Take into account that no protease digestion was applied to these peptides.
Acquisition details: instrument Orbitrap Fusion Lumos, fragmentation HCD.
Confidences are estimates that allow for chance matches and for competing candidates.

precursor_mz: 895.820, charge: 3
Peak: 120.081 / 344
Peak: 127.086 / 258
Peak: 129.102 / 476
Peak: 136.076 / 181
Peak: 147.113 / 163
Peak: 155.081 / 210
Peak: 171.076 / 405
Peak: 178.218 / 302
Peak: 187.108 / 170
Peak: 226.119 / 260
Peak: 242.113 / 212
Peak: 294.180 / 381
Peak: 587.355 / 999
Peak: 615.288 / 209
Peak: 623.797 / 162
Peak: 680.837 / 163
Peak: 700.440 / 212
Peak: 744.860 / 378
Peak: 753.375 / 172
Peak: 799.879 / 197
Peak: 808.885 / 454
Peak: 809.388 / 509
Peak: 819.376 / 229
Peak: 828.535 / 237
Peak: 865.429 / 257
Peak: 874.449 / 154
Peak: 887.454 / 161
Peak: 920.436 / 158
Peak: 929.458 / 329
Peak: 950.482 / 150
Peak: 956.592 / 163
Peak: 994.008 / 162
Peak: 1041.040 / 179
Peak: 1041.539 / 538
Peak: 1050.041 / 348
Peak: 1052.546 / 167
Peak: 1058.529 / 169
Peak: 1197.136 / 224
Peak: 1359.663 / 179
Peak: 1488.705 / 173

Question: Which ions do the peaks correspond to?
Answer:
imm. F: 120.081
y1-H2O: 129.102
y1: 147.113
internal PQ: 226.119
y2: 294.180
y5: 587.355
b11-NH3²⁺: 615.288
b11²⁺: 623.797
y6: 700.440
b13²⁺: 744.860
b14-H2O²⁺: 799.879
b14²⁺: 808.885
b14²⁺ 13C: 809.388
b7: 819.376
y7: 828.535
b15²⁺: 865.429
b16²⁺: 929.458
y8: 956.592
b18-H2O²⁺: 1041.040
b18-NH3²⁺: 1041.539
b18²⁺: 1050.041
b12: 1359.663
b13: 1488.705

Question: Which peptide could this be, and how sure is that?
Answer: (pyro)-QVDEHARPQTTLEQLQKLPPVFK 99%

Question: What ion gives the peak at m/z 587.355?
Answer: The ion at m/z 587.355 is y5, corresponding to the last 5 residues (PPVFK), charge 1+.